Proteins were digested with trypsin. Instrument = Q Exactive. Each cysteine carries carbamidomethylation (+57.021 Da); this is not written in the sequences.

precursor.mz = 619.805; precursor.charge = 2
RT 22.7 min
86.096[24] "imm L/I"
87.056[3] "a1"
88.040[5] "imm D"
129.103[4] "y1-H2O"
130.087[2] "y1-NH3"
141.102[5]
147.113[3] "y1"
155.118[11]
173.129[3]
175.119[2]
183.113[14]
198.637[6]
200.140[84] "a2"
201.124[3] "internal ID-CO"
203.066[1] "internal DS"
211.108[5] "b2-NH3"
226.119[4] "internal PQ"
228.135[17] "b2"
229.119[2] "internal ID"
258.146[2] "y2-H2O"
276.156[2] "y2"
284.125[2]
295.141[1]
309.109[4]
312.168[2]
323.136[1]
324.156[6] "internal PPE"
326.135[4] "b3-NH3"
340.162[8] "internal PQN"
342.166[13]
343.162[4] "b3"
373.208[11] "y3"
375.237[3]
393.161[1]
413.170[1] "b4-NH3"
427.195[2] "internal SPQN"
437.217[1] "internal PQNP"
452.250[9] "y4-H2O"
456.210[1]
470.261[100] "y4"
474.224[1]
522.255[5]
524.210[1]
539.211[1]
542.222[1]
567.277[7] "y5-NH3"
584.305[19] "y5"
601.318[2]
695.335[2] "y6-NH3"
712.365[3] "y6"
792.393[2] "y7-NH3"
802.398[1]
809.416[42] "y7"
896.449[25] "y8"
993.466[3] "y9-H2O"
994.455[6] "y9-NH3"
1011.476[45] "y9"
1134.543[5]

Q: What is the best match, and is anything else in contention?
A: NIDSPQNPPEK
Confidence in the match: very high

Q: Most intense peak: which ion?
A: That's y4 at m/z 470.261, in other words the last 4 residues (PPEK), charge 1+.

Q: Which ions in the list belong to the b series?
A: b2 and b3.